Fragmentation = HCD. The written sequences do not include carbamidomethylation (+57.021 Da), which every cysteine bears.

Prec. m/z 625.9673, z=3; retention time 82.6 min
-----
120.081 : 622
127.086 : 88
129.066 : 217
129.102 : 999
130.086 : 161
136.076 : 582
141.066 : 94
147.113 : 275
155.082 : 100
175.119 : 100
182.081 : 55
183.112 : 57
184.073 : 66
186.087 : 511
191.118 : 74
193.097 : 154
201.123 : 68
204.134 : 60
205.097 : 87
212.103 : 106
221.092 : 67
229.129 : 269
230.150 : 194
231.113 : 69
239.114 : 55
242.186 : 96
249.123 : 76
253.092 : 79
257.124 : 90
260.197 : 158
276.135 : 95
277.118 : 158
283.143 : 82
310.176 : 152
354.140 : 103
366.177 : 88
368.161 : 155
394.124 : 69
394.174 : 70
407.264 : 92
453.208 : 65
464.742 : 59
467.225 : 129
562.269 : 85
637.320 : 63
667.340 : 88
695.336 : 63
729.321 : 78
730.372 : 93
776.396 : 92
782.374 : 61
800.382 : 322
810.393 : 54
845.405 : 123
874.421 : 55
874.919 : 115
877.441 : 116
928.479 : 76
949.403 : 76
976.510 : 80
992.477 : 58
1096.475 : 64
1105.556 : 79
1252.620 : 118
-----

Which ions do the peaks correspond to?
y1 182.081 | y2 310.176 | y6 776.396 | y7 877.441 | y8 976.510 | y9 1105.556 | y10 1252.620 | y13++ 810.393 | y15++ 874.421 | b2 129.066 | b3 186.087 | b4 257.124 | b4-H2O 239.114 | a4 229.129 | int. GAF 276.135 | int. THD 354.140 | int. HDI 366.177 | int. FGY 368.161 | int. VTHD 453.208 | int. EVTH 467.225 | imm. F 120.081 | imm. Y 136.076

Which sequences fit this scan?
GAGAFGYFEVTHDITKY, high

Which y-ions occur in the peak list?
y1, y2, y6, y7, y8, y9, y10, y13 and y15.

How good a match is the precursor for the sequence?
From the calculated m/z, 625.9686, an error of -2.0 ppm follows.

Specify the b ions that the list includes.
b2, b3 and b4.

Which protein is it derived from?
Catalase (CAT, P04040), residues 78 to 94.